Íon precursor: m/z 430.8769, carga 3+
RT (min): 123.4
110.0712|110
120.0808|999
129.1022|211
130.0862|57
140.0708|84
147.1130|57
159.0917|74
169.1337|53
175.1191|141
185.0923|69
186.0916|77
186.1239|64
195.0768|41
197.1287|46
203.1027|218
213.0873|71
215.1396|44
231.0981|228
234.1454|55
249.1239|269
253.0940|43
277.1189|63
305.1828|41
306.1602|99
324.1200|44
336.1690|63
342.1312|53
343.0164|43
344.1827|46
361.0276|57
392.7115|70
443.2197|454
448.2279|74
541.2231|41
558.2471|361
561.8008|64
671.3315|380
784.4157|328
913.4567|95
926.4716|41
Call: FETELLDHMR (high)
Molecular formula: C56H87N15O18S
Intensity explained: 77%
Cleavages seen: 8 of 9
Source protein: ATP synthase subunit alpha (atpA, P9WPU7)
Taxon: Mycobacterium tuberculosis
Precursor neutral mass: 1289.609 Da
Residues the ladder does not order: F1-E2
Peak labels: 110.0712 H immonium, 120.0808 F immonium, 175.1191 y1, 203.1027 int ET-28, 213.0873 int ET-18, 231.0981 int ET, 249.1239 a2, 253.0940 int DH, 277.1189 b2, 306.1602 y2, 336.1690 y5^2+, 344.1827 int TEL, 392.7115 y6^2+, 443.2197 y3, 448.2279 y7-18^2+, 541.2231 y4-17, 558.2471 y4, 671.3315 y5, 784.4157 y6, 913.4567 y7

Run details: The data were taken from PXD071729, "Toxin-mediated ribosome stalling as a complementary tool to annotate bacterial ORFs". The material is from Mycobacterium tuberculosis H37Rv. The protease used was trypsin. The experiment used Orbitrap Eclipse as its mass spectrometer.